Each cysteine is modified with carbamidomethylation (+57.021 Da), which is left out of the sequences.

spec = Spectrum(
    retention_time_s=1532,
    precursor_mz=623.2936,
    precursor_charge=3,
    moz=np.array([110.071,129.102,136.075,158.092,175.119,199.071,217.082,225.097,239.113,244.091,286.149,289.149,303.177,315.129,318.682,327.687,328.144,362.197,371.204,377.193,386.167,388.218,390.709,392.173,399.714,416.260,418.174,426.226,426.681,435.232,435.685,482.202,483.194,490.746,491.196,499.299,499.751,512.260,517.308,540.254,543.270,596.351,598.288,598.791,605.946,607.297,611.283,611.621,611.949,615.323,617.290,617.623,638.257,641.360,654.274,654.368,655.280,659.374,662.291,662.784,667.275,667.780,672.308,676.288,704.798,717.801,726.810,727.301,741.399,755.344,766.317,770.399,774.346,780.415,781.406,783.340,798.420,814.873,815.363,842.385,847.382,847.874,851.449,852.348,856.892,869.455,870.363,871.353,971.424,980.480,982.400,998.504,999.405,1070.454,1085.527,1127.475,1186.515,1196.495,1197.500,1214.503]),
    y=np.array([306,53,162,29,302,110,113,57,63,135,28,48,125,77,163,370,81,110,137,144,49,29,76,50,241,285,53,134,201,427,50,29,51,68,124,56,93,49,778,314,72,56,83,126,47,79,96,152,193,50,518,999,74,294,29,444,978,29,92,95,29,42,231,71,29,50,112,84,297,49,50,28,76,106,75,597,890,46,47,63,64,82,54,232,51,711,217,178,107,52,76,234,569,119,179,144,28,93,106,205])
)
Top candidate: RGYYN(deam)QSEAGSHTLQR
Reliability: 99%
Other contenders: none
Modified residues: deamidation on N5 | Calculated monoisotopic mass: 1866.8609 Da | Share of listed intensity explained: 83% | Measured neutral mass: 1866.859 Da | Order not fixed by the main ion series: R1-Y3
Assignments:
175.119	y_1
303.177	y_2
416.260	y_3
517.308	y_4
654.368	y_5
327.687	y_5++
741.399	y_6
371.204	y_6++
798.420	y_7
399.714	y_7++
869.455	y_8
435.232	y_8++
998.504	y_9
499.751	y_9++
1085.527	y_10
543.270	y_10++
607.297	y_11++
377.193	b_3
540.254	b_4
655.280	b_5
328.144	b_5++
783.340	b_6
392.173	b_6++
870.363	b_7
435.685	b_7++
999.405	b_8
1070.454	b_9
1127.475	b_10
1214.503	b_11
676.288	b_12++
726.810	b_13++
847.382	b_15++
158.092	y_1-NH3
286.149	y_2-NH3
499.299	y_4-H2O
318.682	y_5-H2O++
362.197	y_6-H2O++
780.415	y_7-H2O
390.709	y_7-H2O++
851.449	y_8-H2O
426.226	y_8-H2O++
980.480	y_9-H2O
490.746	y_9-H2O++
598.288	y_11-H2O++
598.791	y_11-NH3++
847.874	y_15-NH3++
638.257	b_5-NH3
766.317	b_6-NH3
426.681	b_7-H2O++
1196.495	b_11-H2O
667.275	b_12-H2O++
717.801	b_13-H2O++
774.346	b_14-H2O++
512.260	a_4
755.344	a_6
971.424	a_8
1186.515	a_11
617.290	p-H2O+++
617.623	p-NH3+++
199.071	int(SE-H2O)
217.082	int(SE)
225.097	int(SH)
239.113	int(HT)
244.091	int(N(deam)Q)
110.071	Imm-H
136.075	Imm-Y
667.780	b_12-H2O++ 13C
1197.500	b_11-H2O 13C

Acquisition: Organism: Homo sapiens. Fragmentation was done with HCD.